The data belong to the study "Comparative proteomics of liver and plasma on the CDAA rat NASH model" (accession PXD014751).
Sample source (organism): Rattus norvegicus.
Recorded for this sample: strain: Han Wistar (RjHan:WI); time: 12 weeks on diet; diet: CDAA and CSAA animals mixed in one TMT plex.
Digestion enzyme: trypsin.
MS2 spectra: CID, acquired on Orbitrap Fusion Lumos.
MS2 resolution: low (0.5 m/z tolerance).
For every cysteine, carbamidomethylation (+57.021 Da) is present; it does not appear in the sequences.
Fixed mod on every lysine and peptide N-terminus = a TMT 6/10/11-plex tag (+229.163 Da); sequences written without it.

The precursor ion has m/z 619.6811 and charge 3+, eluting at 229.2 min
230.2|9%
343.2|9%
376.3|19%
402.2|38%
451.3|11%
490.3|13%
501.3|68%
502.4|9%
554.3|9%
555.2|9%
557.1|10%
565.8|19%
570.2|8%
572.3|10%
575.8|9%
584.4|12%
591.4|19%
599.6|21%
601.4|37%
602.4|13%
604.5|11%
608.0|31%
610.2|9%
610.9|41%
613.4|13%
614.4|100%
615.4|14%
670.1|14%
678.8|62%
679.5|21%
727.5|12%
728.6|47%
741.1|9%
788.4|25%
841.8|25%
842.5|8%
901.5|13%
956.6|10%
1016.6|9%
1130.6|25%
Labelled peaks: 402.2 y3 +NLR, 501.3 y4 +V, 614.4 y5 +L, 727.5 y6 +I, 956.6 y8 +DN, 572.3 b3 +N(deam)LN, 788.4 b5 +SE, 901.5 b6 +I, 451.3 b6^2+, 1016.6 b7 +D, 1130.6 b8 +N, 565.8 b8^2+, 678.8 b10^2+ +IL, 728.6 b11^2+ +V, 554.3 b3-H2O, 502.4 y4 isotope, 615.4 y5 isotope
Candidates, best first:
1) N(deam)LNSEIDNILVNLR - uncertain, 60%
2) NLN(deam)SEIDNILVNLR - uncertain, 40%
Source protein: Trifunctional enzyme subunit alpha, mitochondrial (Hadha, Q64428) | Residues: 647-660 | Neutral mass: 1856.021 Da